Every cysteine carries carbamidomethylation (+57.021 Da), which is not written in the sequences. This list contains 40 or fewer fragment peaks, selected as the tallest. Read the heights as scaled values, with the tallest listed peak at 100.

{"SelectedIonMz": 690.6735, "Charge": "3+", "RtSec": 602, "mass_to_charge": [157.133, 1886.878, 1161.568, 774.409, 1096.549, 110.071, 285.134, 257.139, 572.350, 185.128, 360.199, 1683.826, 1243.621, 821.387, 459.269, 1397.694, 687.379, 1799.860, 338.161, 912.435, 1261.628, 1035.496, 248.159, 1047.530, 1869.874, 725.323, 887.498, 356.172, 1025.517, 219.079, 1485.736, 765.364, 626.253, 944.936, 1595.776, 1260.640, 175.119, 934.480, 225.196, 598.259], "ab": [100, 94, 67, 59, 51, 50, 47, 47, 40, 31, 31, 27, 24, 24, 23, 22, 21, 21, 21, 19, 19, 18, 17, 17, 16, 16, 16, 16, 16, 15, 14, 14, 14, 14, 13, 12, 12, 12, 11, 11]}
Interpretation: ALSDAQSHVNCLSDLVGQR, 0.99
Calculated mass: 2068.9960 Da
Matched intensity: 51%
Cleavages seen: 13 of 18
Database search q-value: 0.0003
Precursor neutral mass: 2068.999 Da
Peaks accounted for:
- 157.133: a2
- 1161.568: y10
- 774.409: y7
- 110.071: imm. H
- 572.350: y5
- 185.128: b2
- 360.199: y3
- 1683.826: y15
- 1243.621: y11-NH3
- 459.269: y4
- 1397.694: y12
- 687.379: y6
- 1047.530: y9
- 887.498: y8
- 1595.776: y14-NH3
- 1260.640: y11
- 175.119: y1

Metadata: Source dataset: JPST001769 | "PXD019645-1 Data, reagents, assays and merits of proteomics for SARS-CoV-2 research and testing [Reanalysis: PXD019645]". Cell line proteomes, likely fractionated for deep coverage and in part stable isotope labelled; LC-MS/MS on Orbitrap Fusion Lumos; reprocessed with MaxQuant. Protein digestion was performed with trypsin. Tandem mass spectra were obtained on Orbitrap Fusion Lumos.